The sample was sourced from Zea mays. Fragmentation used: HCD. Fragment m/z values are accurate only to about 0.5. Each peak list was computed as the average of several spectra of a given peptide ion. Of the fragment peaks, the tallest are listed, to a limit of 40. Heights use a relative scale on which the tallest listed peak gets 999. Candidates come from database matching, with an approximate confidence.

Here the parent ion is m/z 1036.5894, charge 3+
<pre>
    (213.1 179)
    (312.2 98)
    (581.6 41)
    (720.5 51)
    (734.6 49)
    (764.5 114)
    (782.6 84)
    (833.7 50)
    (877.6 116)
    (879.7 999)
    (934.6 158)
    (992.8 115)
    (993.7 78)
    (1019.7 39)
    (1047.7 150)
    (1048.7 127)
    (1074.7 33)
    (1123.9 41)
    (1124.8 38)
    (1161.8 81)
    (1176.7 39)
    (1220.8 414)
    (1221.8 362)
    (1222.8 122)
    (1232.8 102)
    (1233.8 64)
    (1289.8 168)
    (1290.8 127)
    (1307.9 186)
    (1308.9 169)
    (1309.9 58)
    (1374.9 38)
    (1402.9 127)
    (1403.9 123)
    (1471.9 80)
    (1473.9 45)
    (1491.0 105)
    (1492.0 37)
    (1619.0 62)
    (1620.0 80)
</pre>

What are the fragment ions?
782.6 is y8; 879.7 is y9 +P; 992.8 is y10 +L; 1123.9 is y11 +M; 1220.8 is y12 +P; 1307.9 is y13 +S; 1619.0 is y16 +PDV; 764.5 is b7; 877.6 is b8 +L; 934.6 is b9 +G; 1047.7 is b10 +I; 1161.8 is b11 +N; 581.6 is b11(2+); 1232.8 is b12 +A; 1289.8 is b13 +G; 1402.9 is b14 +I; 1471.9 is b15-18; 1019.7 is a10; 1374.9 is a14; 993.7 is y10 M+1; 1221.8 is y12 M+1; 1233.8 is b12 M+1; 1308.9 is y13 M+1; 1403.9 is b14 M+1

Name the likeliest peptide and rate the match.
ITALHIDLGINAGISPDVSPMLPPAIIGALK
Confidence: firm, 99%

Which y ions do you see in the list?
y8, y9, y10, y11, y12, y13 and y16.

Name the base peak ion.
m/z 879.7, ion y9, the last 9 residues (PPAIIGALK), charge 1+.

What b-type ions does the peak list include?
b7, b8, b9, b10, b11, b12, b13 and b14.